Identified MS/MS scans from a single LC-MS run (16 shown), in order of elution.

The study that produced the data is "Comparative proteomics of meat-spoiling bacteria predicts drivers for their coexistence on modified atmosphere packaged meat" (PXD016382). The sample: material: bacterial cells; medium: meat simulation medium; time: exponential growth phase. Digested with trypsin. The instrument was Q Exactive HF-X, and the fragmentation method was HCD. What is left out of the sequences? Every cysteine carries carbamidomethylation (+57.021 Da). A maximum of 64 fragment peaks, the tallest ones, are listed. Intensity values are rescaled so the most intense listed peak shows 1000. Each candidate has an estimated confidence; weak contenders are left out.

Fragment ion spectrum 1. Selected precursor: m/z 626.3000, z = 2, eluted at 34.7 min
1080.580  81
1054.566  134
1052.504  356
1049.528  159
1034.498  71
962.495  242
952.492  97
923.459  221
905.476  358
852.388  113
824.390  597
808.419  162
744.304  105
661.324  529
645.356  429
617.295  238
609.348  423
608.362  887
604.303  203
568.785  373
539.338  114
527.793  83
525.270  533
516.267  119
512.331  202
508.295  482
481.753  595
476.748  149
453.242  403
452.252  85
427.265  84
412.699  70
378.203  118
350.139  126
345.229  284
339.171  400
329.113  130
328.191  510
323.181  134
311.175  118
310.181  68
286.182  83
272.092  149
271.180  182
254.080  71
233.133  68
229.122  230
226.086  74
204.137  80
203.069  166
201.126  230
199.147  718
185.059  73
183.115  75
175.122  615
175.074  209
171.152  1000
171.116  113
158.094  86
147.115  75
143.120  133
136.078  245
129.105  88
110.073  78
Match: DSSGPYHYGLR, probability 0.99
Order not fixed by the main ion series: G9-L10
Matched peaks: 110.07 -> H immonium, 136.08 -> Y immonium, 143.12 -> internal-GL-CO, 158.09 -> y1-NH3, 171.12 -> internal-GL, 175.07 -> a2, 175.12 -> y1, 185.06 -> b2-H2O, 203.07 -> b2, 271.18 -> y2-NH3, 272.09 -> b3-H2O, 323.18 -> y5++, 329.11 -> b4-H2O, 345.23 -> y3, 453.24 -> y7++, 481.75 -> y8++, 508.30 -> y4, 516.27 -> y9-H2O++, 525.27 -> y9++, 568.79 -> y10++, 617.30 -> p-H2O++, 645.36 -> y5, 744.30 -> b7, 808.42 -> y6, 905.48 -> y7, 962.50 -> y8, 1049.53 -> y9
Likely interfering peptide: VVEVYGPESSGK, 2+, precursor 625.83. Ions: 147.12 -> y1, 199.15 -> b2, 204.14 -> y2, 328.19 -> b3, 378.20 -> y4, 427.27 -> b4, 604.30 -> y6, 661.32 -> y7, 824.39 -> y8, 923.46 -> y9, 1052.50 -> y10

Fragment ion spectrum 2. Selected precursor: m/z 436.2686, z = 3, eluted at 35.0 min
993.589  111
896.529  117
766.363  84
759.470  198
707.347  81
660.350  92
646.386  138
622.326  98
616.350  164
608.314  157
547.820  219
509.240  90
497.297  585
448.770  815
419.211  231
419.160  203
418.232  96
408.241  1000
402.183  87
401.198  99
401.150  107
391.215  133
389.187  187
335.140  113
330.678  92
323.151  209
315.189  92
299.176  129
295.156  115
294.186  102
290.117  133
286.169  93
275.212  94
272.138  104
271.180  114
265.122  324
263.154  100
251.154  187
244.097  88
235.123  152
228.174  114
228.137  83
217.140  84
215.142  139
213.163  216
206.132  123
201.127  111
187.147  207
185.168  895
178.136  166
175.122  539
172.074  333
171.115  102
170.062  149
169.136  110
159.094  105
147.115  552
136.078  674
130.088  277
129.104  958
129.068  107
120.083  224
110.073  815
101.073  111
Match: VITPHLEEIKK, probability 0.99
Order not fixed by the main ion series: V1-I2, E7-I9
Matched peaks: 110.07 -> H immonium, 129.10 -> y1-H2O, 130.09 -> y1-NH3, 147.12 -> y1, 185.17 -> a2, 213.16 -> b2, 275.21 -> y2, 448.77 -> y7++, 497.30 -> y8++, 509.24 -> internal-HLEE, 547.82 -> y9++, 646.39 -> y5, 759.47 -> y6, 896.53 -> y7, 993.59 -> y8

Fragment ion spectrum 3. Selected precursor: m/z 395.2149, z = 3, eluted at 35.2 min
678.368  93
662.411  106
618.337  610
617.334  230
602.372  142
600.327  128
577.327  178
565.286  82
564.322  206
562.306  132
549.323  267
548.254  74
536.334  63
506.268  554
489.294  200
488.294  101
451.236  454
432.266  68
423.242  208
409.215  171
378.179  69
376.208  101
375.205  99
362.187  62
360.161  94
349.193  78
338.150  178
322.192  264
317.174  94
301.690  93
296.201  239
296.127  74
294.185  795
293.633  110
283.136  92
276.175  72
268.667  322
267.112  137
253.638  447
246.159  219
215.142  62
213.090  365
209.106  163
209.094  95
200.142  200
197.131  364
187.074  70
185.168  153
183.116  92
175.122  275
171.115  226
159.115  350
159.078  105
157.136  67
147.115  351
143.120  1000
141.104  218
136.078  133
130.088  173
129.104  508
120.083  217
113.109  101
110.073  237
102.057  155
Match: LAHEINPDFK, probability 0.99
Order not fixed by the main ion series: L1-H3
Matched peaks: 102.06 -> E immonium, 110.07 -> H immonium, 120.08 -> F immonium, 129.10 -> y1-H2O, 130.09 -> y1-NH3, 147.12 -> y1, 157.14 -> a2, 253.64 -> y4++, 276.18 -> y2-H2O, 294.19 -> y2, 322.19 -> b3, 338.15 -> internal-AHE, 360.16 -> internal-PDF, 409.22 -> y3, 423.24 -> a4, 451.24 -> b4, 506.27 -> y4, 564.32 -> b5, 678.37 -> b6

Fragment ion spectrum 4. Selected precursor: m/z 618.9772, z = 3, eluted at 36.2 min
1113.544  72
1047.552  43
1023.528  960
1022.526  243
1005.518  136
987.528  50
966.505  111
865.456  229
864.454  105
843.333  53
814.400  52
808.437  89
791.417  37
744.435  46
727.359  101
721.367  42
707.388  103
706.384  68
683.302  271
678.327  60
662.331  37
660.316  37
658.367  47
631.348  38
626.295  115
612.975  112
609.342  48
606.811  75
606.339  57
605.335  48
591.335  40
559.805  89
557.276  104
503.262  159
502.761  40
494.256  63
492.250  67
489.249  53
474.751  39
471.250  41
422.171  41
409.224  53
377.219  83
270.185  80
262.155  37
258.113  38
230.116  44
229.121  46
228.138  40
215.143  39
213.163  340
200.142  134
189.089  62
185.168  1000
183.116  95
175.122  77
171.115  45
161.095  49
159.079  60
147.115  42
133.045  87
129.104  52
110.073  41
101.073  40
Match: QVADTQVGDTITHAENR, probability 0.99
Taxon: Brochothrix thermosphacta; Order not fixed by the main ion series: Q1-V2, A3-D4, T5-Q6, G8-D9, T10-I11, T12-H13, A14-N16
Matched peaks: 101.07 -> a1, 110.07 -> H immonium, 175.12 -> y1, 200.14 -> a2, 228.14 -> b2, 471.25 -> y8++, 489.25 -> y4, 557.28 -> y10++, 606.81 -> y11++, 612.98 -> p-H2O+++, 662.33 -> y12-NH3++, 721.37 -> y13++, 727.36 -> y6, 814.40 -> y15++, 1113.54 -> y10
Likely interfering peptide: VIGTGTTLDTTR, 2+, precursor 617.85. Ions: 213.16 -> b2, 270.19 -> b3, 377.22 -> y3, 492.25 -> y4, 605.34 -> y5, 706.38 -> y6, 864.45 -> y8, 1022.53 -> y10

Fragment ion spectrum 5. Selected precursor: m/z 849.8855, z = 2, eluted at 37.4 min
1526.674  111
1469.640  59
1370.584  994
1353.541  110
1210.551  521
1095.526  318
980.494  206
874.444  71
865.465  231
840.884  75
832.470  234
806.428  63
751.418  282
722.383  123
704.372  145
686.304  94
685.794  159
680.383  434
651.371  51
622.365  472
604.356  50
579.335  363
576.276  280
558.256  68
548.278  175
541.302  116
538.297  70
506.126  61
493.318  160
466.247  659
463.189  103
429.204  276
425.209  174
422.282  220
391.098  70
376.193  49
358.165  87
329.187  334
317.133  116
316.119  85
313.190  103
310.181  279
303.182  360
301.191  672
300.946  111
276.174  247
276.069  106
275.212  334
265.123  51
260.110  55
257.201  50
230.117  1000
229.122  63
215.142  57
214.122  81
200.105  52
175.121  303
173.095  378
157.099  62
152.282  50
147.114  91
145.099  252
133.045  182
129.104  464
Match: TAGVCDDDNATLYQR, probability 0.99
Taxon: Brochothrix thermosphacta; Order not fixed by the main ion series: T1-A2
Matched peaks: 129.10 -> internal-GV-CO, 133.05 -> C(cam) immonium, 145.10 -> a2, 157.10 -> internal-GV, 173.10 -> b2, 175.12 -> y1, 215.14 -> internal-TL, 230.12 -> b3, 260.11 -> internal-VC, 276.07 -> internal-CD, 301.19 -> a4, 303.18 -> y2, 317.13 -> internal-GVC, 329.19 -> b4, 391.10 -> internal-CDD, 466.25 -> y3, 506.13 -> internal-CDDD, 579.34 -> y4, 680.38 -> y5, 685.79 -> y11++, 751.42 -> y6, 840.88 -> p-H2O++, 865.47 -> y7, 980.49 -> y8, 1095.53 -> y9, 1210.55 -> y10, 1370.58 -> y11, 1526.67 -> y13

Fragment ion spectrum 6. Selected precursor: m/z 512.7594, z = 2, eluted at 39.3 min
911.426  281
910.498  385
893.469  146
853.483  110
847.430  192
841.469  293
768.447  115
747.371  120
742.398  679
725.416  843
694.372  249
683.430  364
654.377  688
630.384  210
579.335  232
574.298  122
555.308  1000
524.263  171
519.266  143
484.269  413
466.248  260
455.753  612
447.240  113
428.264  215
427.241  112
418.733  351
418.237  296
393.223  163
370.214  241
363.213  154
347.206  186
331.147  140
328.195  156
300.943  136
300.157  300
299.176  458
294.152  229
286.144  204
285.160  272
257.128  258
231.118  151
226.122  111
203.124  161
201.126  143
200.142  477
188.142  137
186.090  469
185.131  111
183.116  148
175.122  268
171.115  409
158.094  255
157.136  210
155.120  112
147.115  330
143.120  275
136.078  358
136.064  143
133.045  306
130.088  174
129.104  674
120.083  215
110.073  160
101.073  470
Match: LGCGLMVM(ox)K, probability 0.90
Order not fixed by the main ion series: G4-L5
Matched peaks: 129.10 -> y1-H2O, 130.09 -> y1-NH3, 133.05 -> C(cam) immonium, 143.12 -> a2, 147.12 -> y1, 171.12 -> b2, 294.15 -> y2, 331.15 -> b3, 393.22 -> y3, 524.26 -> y4, 694.37 -> y6, 847.43 -> y8-CH4SO, 911.43 -> y8

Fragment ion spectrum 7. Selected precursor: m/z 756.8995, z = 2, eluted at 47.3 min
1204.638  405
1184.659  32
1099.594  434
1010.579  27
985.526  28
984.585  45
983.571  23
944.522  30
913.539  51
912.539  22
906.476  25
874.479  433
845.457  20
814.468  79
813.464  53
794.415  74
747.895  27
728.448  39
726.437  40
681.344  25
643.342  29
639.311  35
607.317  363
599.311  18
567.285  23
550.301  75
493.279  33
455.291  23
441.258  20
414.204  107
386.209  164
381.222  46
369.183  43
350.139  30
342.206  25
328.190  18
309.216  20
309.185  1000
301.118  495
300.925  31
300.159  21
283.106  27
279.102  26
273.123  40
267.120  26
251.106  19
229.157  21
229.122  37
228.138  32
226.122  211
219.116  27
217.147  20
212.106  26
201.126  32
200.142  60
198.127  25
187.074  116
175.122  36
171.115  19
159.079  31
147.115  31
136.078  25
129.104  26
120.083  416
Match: GENLPQPGIPESFK, probability 0.90
Taxon: Brochothrix thermosphacta; Order not fixed by the main ion series: G1-E2, P5-Q6, P7-I9, P10-E11, S12-F13
Matched peaks: 120.08 -> F immonium, 129.10 -> y1-H2O, 147.12 -> y1, 159.08 -> a2, 171.12 -> internal-GI, 187.07 -> b2, 198.13 -> internal-PQ-CO, 200.14 -> internal-NL-CO, 226.12 -> internal-PQ, 228.14 -> internal-NL, 273.12 -> a3, 283.11 -> b3-H2O, 301.12 -> b3, 381.22 -> y3, 386.21 -> a4, 414.20 -> b4, 550.30 -> y10++, 607.32 -> y5, 747.90 -> p-H2O++, 874.48 -> y8, 906.48 -> b9, 985.53 -> b10-H2O, 1099.59 -> y10
Likely interfering peptide: EVVAEAVSPAAAAAVR, 2+, precursor 755.92. Ions: 175.12 -> y1, 229.12 -> b2, 328.19 -> b3, 599.31 -> b6, 726.44 -> y8, 813.46 -> y9, 912.54 -> y10, 983.57 -> y11

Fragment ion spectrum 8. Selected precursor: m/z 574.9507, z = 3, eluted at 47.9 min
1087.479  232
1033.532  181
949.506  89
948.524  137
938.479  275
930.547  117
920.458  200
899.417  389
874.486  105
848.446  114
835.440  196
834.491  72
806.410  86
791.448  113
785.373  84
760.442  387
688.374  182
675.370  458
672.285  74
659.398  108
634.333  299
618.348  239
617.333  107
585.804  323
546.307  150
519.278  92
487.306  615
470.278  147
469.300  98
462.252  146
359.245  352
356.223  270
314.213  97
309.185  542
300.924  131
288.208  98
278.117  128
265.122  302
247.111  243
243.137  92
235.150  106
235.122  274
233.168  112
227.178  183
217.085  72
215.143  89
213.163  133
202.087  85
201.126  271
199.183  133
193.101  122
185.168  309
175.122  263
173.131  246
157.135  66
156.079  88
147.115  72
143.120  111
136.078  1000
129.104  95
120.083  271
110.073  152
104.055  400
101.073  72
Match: EYYPHLNMGMQAIR, probability 0.99
Order not fixed by the main ion series: E1-Y3, H5-L6
Matched peaks: 101.07 -> Q immonium, 104.06 -> M immonium, 110.07 -> H immonium, 136.08 -> Y immonium, 175.12 -> y1, 235.12 -> internal-PH, 265.12 -> a2, 288.21 -> y2, 359.25 -> y3, 462.25 -> internal-PHLN, 470.28 -> y4-NH3, 487.31 -> y4, 585.80 -> y10++, 618.35 -> y5, 634.33 -> y11++, 672.29 -> b5-H2O, 675.37 -> y6, 785.37 -> b6-H2O, 806.41 -> y7, 899.42 -> b7-H2O, 920.46 -> y8, 1087.48 -> b9-H2O
Likely interfering peptide: GYGITLGNSLR, 2+, precursor 575.82. Ions: 278.12 -> b3, 546.31 -> y5, 659.40 -> y6, 760.44 -> y7, 930.55 -> y9

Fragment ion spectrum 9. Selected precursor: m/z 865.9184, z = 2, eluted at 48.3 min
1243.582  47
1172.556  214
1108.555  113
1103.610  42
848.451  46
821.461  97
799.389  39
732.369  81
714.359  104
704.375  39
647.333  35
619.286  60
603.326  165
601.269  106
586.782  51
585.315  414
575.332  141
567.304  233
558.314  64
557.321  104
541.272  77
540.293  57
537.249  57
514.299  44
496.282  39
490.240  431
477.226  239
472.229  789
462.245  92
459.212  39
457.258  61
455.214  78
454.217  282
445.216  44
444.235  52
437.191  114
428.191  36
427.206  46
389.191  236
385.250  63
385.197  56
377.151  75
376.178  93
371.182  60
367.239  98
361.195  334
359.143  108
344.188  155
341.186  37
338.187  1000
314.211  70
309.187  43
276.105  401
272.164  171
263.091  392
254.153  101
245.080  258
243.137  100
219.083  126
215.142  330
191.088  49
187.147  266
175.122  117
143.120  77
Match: TIGSEAPFEYVSQM(ox)R, probability 0.99
Taxon: Brochothrix thermosphacta; Order not fixed by the main ion series: T1-I2, S4-A6, P7-E9, Y10-V11, S12-M14
Matched peaks: 175.12 -> y1, 187.15 -> a2, 215.14 -> b2, 254.15 -> b3-H2O, 272.16 -> b3, 341.19 -> b4-H2O, 537.25 -> y4, 541.27 -> b6-H2O, 586.78 -> y9++, 799.39 -> y6, 1108.56 -> y9-CH4SO, 1172.56 -> y9

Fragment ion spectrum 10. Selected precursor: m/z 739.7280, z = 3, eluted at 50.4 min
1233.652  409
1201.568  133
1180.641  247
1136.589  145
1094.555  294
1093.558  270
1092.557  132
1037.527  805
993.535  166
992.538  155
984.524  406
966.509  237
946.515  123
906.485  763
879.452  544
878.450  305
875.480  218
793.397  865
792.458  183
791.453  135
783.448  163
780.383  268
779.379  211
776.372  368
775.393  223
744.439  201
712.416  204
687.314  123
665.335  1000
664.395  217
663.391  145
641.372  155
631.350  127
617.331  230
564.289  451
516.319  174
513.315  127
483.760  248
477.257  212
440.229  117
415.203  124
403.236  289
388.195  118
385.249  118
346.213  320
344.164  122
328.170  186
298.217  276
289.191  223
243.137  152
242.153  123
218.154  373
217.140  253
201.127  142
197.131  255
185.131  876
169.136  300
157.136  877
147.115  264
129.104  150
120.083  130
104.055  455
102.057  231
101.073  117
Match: AILSGAQAANSPVMIQTSMGAAK, probability 0.99
Order not fixed by the main ion series: A1-I2, G5-A6, N10-S11
Matched peaks: 101.07 -> Q immonium, 104.06 -> M immonium, 129.10 -> y1-H2O, 147.12 -> y1, 157.14 -> a2, 169.14 -> internal-PV-CO, 185.13 -> b2, 197.13 -> internal-PV, 201.13 -> y2-NH3, 218.15 -> y2, 242.15 -> internal-IQ, 289.19 -> y3, 298.22 -> b3, 344.16 -> internal-SGAQ, 346.21 -> y4, 385.25 -> b4, 388.20 -> y8-H2O++, 477.26 -> y5, 513.32 -> b6, 564.29 -> y6, 617.33 -> y12++, 641.37 -> b7, 665.34 -> y7, 712.42 -> b8, 775.39 -> y8-H2O, 776.37 -> y8-NH3, 783.45 -> b9, 793.40 -> y8, 879.45 -> y18-H2O++, 906.49 -> y9, 966.51 -> b11-H2O, 984.52 -> b11, 1037.53 -> y10, 1136.59 -> y11, 1180.64 -> b13, 1233.65 -> y12

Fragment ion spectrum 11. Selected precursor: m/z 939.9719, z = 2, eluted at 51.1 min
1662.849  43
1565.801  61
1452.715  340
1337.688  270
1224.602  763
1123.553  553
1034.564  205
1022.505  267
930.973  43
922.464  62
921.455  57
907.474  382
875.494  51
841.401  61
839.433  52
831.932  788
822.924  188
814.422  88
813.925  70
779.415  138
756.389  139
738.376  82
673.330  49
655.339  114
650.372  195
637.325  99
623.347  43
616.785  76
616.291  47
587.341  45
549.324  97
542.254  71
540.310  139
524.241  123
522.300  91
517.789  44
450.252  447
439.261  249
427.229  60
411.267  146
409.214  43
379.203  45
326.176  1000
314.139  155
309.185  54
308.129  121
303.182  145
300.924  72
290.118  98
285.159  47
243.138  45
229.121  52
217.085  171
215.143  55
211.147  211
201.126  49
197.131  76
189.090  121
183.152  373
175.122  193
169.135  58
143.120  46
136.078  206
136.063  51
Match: SEPLDLTTDQETVFQR, probability 0.99
Taxon: Brochothrix thermosphacta; Order not fixed by the main ion series: S1-E2
Matched peaks: 175.12 -> y1, 183.15 -> internal-PL-CO, 189.09 -> a2, 197.13 -> internal-LT-H2O, 201.13 -> internal-TV, 211.15 -> internal-PL, 215.14 -> internal-LT, 217.09 -> b2, 229.12 -> internal-LD, 303.18 -> y2, 314.14 -> b3, 326.18 -> internal-PLD, 409.21 -> b4-H2O, 427.23 -> b4, 439.26 -> internal-PLDL, 450.25 -> y3, 524.24 -> b5-H2O, 540.31 -> internal-PLDLT, 542.25 -> b5, 549.32 -> y4, 637.33 -> b6-H2O, 650.37 -> y5, 655.34 -> b6, 738.38 -> b7-H2O, 756.39 -> b7, 779.42 -> y6, 822.92 -> y14-H2O++, 831.93 -> y14++, 839.43 -> b8-H2O, 907.47 -> y7, 930.97 -> p-H2O++, 1022.51 -> y8, 1123.55 -> y9, 1224.60 -> y10, 1337.69 -> y11, 1452.72 -> y12, 1565.80 -> y13, 1662.85 -> y14

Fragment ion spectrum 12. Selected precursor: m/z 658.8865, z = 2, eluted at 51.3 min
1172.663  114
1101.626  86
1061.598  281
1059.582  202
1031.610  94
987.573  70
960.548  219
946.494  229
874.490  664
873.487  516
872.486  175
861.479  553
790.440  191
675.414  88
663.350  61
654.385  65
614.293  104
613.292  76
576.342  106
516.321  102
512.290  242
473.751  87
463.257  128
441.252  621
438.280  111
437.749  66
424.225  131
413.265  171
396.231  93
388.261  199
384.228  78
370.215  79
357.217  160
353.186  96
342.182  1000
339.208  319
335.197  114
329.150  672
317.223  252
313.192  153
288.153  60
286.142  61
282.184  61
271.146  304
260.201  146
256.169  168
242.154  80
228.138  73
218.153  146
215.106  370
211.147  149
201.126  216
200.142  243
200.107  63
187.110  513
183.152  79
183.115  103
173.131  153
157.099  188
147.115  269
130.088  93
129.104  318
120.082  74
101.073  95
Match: GVVTVADVIQSTK, probability 0.99
Order not fixed by the main ion series: G1-V2, S11-T12
Matched peaks: 101.07 -> Q immonium, 129.10 -> a2, 130.09 -> y1-NH3, 147.12 -> y1, 157.10 -> b2, 256.17 -> b3, 286.14 -> internal-VAD, 335.20 -> y3, 339.21 -> b4-H2O, 357.22 -> b4, 438.28 -> b5-H2O, 463.26 -> y4, 576.34 -> y5, 675.41 -> y6, 790.44 -> y7, 861.48 -> y8, 960.55 -> y9, 1061.60 -> y10

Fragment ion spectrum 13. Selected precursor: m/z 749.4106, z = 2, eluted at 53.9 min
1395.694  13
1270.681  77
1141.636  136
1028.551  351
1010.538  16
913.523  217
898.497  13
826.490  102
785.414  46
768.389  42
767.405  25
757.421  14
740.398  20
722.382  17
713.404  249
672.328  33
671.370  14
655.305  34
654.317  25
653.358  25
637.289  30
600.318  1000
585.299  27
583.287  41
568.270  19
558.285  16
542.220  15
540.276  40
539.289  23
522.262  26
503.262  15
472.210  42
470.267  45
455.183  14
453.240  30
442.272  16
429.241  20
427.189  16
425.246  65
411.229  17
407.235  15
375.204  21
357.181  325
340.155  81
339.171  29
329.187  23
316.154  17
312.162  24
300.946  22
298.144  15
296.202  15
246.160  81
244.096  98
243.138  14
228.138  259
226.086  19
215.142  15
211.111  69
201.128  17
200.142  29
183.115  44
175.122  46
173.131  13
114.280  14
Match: LNELDSLIPQEAR, probability 0.98
Order not fixed by the main ion series: L1-N2
Matched peaks: 173.13 -> internal-SL-CO, 175.12 -> y1, 183.12 -> internal-SL-H2O, 200.14 -> a2, 201.13 -> internal-SL, 211.11 -> b2-NH3, 215.14 -> internal-EL-CO, 226.09 -> internal-NE-H2O, 228.14 -> b2, 243.14 -> internal-EL, 244.10 -> internal-NE, 246.16 -> y2, 298.14 -> internal-LDS-H2O, 316.15 -> internal-LDS, 329.19 -> a3, 339.17 -> b3-H2O, 340.16 -> b3-NH3, 357.18 -> b3, 375.20 -> y3, 429.24 -> internal-LDSL, 442.27 -> a4, 453.24 -> b4-NH3, 470.27 -> b4, 472.21 -> internal-NELD, 503.26 -> y4, 568.27 -> b5-NH3, 583.29 -> y5-NH3, 585.30 -> b5, 600.32 -> y5, 654.32 -> b6-H2O, 655.31 -> b6-NH3, 672.33 -> b6, 713.40 -> y6, 740.40 -> p-H2O++, 757.42 -> a7, 767.41 -> b7-H2O, 768.39 -> b7-NH3, 785.41 -> b7, 826.49 -> y7, 898.50 -> b8, 913.52 -> y8, 1010.54 -> y9-H2O, 1028.55 -> y9, 1141.64 -> y10, 1270.68 -> y11

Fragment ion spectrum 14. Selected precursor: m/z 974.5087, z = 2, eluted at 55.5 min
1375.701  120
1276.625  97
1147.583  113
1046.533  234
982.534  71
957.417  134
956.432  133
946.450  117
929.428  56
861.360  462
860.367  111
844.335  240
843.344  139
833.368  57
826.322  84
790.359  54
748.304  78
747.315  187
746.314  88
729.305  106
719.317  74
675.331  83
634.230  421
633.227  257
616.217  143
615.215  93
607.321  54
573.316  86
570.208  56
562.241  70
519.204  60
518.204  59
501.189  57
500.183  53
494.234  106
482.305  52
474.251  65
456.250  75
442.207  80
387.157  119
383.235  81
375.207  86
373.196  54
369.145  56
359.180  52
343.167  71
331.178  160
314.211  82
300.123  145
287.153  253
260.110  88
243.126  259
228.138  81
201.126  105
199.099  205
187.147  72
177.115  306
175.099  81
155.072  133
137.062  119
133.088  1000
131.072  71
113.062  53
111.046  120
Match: SLICVVETPQDVIAM(ox)EK, probability 0.90
Taxon: Brochothrix thermosphacta; Order not fixed by the main ion series: S1-L2, C4-V5, P9-V12, A14-K17
Matched peaks: 201.13 -> b2, 314.21 -> b3, 494.23 -> y4, 573.32 -> b5, 607.32 -> y5, 982.53 -> y9-CH4SO, 1046.53 -> y9, 1147.58 -> y10, 1276.63 -> y11, 1375.70 -> y12

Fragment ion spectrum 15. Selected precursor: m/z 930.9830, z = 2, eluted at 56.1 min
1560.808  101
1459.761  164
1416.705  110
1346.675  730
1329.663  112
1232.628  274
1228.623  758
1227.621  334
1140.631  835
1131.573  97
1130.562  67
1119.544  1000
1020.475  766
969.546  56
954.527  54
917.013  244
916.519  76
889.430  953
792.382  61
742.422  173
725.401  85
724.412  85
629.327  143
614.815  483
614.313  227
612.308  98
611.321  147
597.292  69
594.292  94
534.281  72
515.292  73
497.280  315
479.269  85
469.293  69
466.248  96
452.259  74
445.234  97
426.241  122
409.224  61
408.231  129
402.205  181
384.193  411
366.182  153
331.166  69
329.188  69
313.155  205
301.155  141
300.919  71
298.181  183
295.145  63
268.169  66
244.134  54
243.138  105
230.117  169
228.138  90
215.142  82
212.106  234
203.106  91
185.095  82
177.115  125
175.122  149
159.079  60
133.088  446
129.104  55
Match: ASAATINIVMPYYGYAR, probability 0.99
Taxon: Brochothrix thermosphacta; Order not fixed by the main ion series: A1-S2, N7-I8, Y15-A16
Matched peaks: 159.08 -> b2, 175.12 -> y1, 212.11 -> b3-H2O, 215.14 -> internal-TI, 228.14 -> internal-IN, 230.12 -> b3, 244.13 -> internal-AAT, 301.16 -> b4, 329.19 -> internal-TIN, 331.17 -> internal-SAAT, 384.19 -> b5-H2O, 402.21 -> b5, 409.22 -> y3, 466.25 -> y4, 497.28 -> b6-H2O, 515.29 -> b6, 611.32 -> b7-H2O, 612.31 -> b7-NH3, 724.41 -> b8-H2O, 725.40 -> b8-NH3, 742.42 -> b8, 792.38 -> y6, 889.43 -> y7, 954.53 -> b10-H2O, 1020.48 -> y8, 1119.54 -> y9, 1329.66 -> y11-NH3, 1346.68 -> y11, 1459.76 -> y12, 1560.81 -> y13
Likely interfering peptide: TTLESTPPELAADIMDR, 2+, precursor 930.47. Ions: 203.11 -> b2, 445.23 -> b4, 534.28 -> y4, 1130.56 -> y10, 1227.62 -> y11

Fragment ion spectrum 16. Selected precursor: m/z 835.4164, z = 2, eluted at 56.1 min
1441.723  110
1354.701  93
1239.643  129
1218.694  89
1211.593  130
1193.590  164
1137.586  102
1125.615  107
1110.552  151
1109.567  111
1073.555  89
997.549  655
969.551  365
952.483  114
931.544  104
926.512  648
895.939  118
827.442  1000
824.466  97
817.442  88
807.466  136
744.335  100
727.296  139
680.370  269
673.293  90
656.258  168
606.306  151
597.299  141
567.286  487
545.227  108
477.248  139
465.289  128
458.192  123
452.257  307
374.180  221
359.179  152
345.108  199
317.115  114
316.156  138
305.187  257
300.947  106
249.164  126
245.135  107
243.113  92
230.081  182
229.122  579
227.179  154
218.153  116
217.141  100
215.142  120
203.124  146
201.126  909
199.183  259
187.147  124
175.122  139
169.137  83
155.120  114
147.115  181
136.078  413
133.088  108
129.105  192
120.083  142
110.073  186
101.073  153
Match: DLSDNQAVFIDFSAK, probability 0.99
Taxon: Brochothrix thermosphacta; Order not fixed by the main ion series: D1-L2, D4-N5
Matched peaks: 101.07 -> Q immonium, 120.08 -> F immonium, 129.11 -> y1-H2O, 147.12 -> y1, 201.13 -> a2, 218.15 -> y2, 229.12 -> b2, 230.08 -> internal-DN, 243.11 -> internal-NQ, 305.19 -> y3, 316.16 -> b3, 317.12 -> internal-SDN, 452.26 -> y4, 545.23 -> b5, 567.29 -> y5, 656.26 -> b6-NH3, 673.29 -> b6, 680.37 -> y6, 727.30 -> b7-NH3, 827.44 -> y7, 926.51 -> y8, 997.55 -> y9, 1125.62 -> y10, 1441.72 -> y13